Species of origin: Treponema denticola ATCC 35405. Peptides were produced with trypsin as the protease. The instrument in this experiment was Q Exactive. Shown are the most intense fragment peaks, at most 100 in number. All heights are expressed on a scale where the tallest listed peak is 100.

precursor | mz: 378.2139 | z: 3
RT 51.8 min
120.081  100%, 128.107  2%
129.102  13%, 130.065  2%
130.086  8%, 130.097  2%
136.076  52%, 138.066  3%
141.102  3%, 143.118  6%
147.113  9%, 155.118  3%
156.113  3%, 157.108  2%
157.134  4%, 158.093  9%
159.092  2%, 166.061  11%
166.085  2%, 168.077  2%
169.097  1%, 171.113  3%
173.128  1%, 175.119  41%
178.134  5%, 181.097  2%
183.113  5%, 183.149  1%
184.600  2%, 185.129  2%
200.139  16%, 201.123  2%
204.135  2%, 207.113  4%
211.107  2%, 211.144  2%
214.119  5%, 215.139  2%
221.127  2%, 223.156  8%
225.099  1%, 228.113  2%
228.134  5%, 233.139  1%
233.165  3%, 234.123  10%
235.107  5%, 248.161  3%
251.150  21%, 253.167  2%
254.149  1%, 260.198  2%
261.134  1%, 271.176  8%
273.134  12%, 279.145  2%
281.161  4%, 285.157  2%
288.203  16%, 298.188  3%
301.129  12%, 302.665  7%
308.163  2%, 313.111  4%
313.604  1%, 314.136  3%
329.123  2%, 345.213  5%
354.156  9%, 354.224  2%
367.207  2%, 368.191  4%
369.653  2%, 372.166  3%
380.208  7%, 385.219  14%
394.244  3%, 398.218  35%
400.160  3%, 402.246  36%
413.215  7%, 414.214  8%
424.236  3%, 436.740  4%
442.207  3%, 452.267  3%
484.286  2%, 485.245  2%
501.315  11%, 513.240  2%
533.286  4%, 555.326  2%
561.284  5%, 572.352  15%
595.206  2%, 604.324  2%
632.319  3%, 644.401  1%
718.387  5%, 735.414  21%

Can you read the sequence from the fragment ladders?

Precursor m/z = 378.2139, charge = 3+, neutral mass = 1131.620 Da.

From the C-terminus, the y series, with water plus one proton (19.018) as its origin:
y1 175.119: +156.101 = R
y2 288.203: +113.084 = L/I
y3 402.246: +114.043 = N
y4 501.315: +99.069 = V
y5 572.352: +71.037 = A
y6 735.414: +163.062 = Y
Step from the final y ion to the whole peptide (MH+): 397.21 = an unread stretch

b fragments, read from the N-terminus, starting with one proton (1.007):
b? 398.218: +397.211 = an unread stretch
b? 561.284: +163.066 = Y
b? 632.319: +71.035 = A

Together the steps give [gap 397.211]YAVNLR, with each open stretch written as its mass. Leu and Ile weigh the same, so both are written L.

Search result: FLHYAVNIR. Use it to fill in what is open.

Gap 397.211 -> FLH (397.211)
Its calculated mass is 1131.619 Da, and the precursor gives 1131.620.

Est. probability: 0.99
Peak assignments:
120.081 F immonium
136.076 Y immonium
143.118 internal AV-CO
157.108 y1-H2O
158.093 y1-NH3
171.113 internal AV
175.119 y1
200.139 internal NI-CO
207.113 internal YA-CO
214.119 internal VN
223.156 internal LH-CO
228.134 internal NI
233.165 a2
235.107 internal YA
251.150 internal LH
271.176 y2-NH3
273.134 internal HY-CO
285.157 internal AVN
288.203 y2
301.129 internal HY
372.166 internal HYA
380.208 b3-H2O
385.219 y3-NH3
398.218 b3
402.246 y3
414.214 b7-H2O^2+
436.740 y7^2+
484.286 y4-NH3
501.315 y4
533.286 a4
555.326 y5-NH3
561.284 b4
572.352 y5
604.324 a5
632.319 b5
718.387 y6-NH3
735.414 y6